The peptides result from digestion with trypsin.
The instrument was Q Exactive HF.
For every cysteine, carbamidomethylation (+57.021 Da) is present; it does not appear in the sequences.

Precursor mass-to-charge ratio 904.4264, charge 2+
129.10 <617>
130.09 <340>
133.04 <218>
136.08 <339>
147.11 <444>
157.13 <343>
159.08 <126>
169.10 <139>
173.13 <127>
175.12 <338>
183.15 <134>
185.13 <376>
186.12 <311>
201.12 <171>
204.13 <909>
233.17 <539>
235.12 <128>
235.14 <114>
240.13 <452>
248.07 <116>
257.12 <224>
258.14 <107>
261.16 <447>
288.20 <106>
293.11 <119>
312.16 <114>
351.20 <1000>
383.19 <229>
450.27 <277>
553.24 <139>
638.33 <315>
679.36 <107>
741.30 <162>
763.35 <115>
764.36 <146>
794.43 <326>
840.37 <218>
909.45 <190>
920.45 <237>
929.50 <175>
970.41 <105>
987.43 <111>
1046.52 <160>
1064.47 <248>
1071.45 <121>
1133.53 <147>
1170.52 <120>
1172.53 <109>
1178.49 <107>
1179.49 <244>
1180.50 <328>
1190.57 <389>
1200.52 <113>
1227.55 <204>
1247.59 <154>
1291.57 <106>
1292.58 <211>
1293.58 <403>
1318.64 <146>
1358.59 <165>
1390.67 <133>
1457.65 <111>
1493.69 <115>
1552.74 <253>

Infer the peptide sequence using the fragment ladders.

The precursor ion (m/z 904.4264, charge 2+) has a neutral mass of 1806.838 Da.

With water plus a proton (19.018) as the starting point, the y ladder from the C-terminus reads:
y1 147.11: +128.09 = K
y2 204.13: +57.02 = G
y3 351.20: +147.07 = F
y4 450.27: +99.07 = V
y6 638.33: +188.06 = a gap (could be G + M, or S + T, in either order)
y(n) 794.43: +156.10 = a gap (could be R, or G + V, in either order)
y(n) 909.45: +115.02 = D
y(n) 1046.52: +137.07 = H
y(n) 1133.53: +87.01 = S
y(n) 1190.57: +57.04 = G
y(n) 1390.67: +200.10 = a gap (could be L/I + S, or T + V, in either order)
The gap from the last y ion to the whole peptide (MH+) is 417.18, which corresponds to residues left unassigned

b ladder, read from the N-terminal end, beginning with a proton (1.007):
b2 159.08: +158.07 = a gap (could be A + S, or G + T, in either order)
b3 258.14: +99.06 = V
b(n) 1071.45: +813.31 = residues left unassigned
b(n) 1170.52: +99.07 = V
b(n) 1227.55: +57.03 = G
b(n) 1358.59: +131.04 = M
b(n) 1457.65: +99.06 = V
The whole peptide (MH+ - H2O) lies 332.18 above the last b ion, matching residues left unassigned

b 258.14 plus y 1390.67 differs from the neutral mass plus two protons by 160.04 = C(+57.02)
b 1071.45 plus y 794.43 differs from the neutral mass plus two protons by 57.03 = G

These steps get as far as {158.07}VC{200.10}GSHDGVGMVFGK, leaving the gaps open.

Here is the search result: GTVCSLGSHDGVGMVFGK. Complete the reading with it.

158.07 Da is GT, whose residues add up to 158.069.
200.10 Da is SL, whose residues add up to 200.116.
Calculated mass 1806.839 Da; observed 1806.838 Da.

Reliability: 0.99
Peak annotations: 129.10 (y1-H2O) | 130.09 (y1-NH3) | 133.04 (C(cam) immonium) | 147.11 (y1) | 159.08 (b2) | 173.13 (internal-TV-CO) | 186.12 (y2-H2O) | 201.12 (internal-TV) | 204.13 (y2) | 240.13 (b3-H2O) | 248.07 (internal-CS) | 258.14 (b3) | 351.20 (y3) | 450.27 (y4) | 638.33 (y6) | 794.43 (y8) | 909.45 (y9) | 1046.52 (y10) | 1071.45 (b11) | 1133.53 (y11) | 1170.52 (b12) | 1190.57 (y12) | 1227.55 (b13) | 1358.59 (b14) | 1390.67 (y14) | 1457.65 (b15)